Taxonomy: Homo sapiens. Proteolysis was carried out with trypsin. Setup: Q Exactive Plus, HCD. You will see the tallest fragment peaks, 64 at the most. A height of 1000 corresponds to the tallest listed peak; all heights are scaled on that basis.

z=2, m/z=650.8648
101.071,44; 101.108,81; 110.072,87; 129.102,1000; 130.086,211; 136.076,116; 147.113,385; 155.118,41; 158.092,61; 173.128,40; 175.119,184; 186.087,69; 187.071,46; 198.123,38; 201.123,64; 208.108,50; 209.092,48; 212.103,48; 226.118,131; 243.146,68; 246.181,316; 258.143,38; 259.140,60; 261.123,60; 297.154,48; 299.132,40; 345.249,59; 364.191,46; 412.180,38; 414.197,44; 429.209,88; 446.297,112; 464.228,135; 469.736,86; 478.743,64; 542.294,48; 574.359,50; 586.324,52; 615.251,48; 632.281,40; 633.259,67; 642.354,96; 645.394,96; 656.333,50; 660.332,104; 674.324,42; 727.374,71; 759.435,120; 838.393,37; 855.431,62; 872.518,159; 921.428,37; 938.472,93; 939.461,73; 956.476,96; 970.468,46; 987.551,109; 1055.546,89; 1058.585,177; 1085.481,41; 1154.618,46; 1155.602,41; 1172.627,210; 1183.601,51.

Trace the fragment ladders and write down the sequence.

Precursor at m/z 650.8648 and 2+, hence neutral mass 1299.715 Da.

Beginning at water plus a proton (19.018), read the y ions from the C-terminus:
y1 147.113: +128.095 = K
y2 246.181: +99.068 = V
y3 345.249: +99.068 = V
y4 446.297: +101.048 = T
y5 574.359: +128.062 = Q
y6 645.394: +71.035 = A
y7 759.435: +114.041 = N
y8 872.518: +113.083 = L/I
y9 987.551: +115.033 = D
y10 1058.585: +71.034 = A
y11 1172.627: +114.042 = N
From the last y ion to the whole peptide (MH+): 128.10 = K

The b ladder begins at 1.007 (a proton) and is read from the N-terminus:
b2 243.146: +242.139 = maybe E + L/I, or K + N; order not shown
b? 429.209: +186.063 = maybe W, or A + D, or E + G; order not shown
b? 542.294: +113.085 = L/I
b? 656.333: +114.039 = N
b? 727.374: +71.041 = A
b? 855.431: +128.057 = Q
b? 956.476: +101.045 = T
b? 1055.546: +99.070 = V
b? 1154.618: +99.072 = V
From the end of the b ladder to the whole peptide (MH+, less water): 128.09 = K

The spectrum matches KNADLNAQTVVK, whose calculated mass is 1299.715 Da. Caveat: nothing in these steps tells L from I.

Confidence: near certain, 99%
Interpreted peaks:
101.071 Imm-Q
101.108 a1
129.102 y1-H2O
130.086 y1-NH3
147.113 y1
158.092 int. NA-CO
173.128 int. TV-CO
186.087 int. NA
187.071 int. AD
201.123 int. TV
226.118 b2-NH3
243.146 b2
246.181 y2
297.154 b3-NH3
345.249 y3
364.191 b7++
412.180 b4-NH3
414.197 int. NADL
429.209 b4
446.297 y4
469.736 b9-H2O++
478.743 b9++
542.294 b5
574.359 y5
642.354 precursor-NH3++
645.394 y6
656.333 b6
727.374 b7
759.435 y7
855.431 b8
872.518 y8
938.472 b9-H2O
939.461 b9-NH3
956.476 b9
987.551 y9
1055.546 b10
1058.585 y10
1154.618 b11
1155.602 y11-NH3
1172.627 y11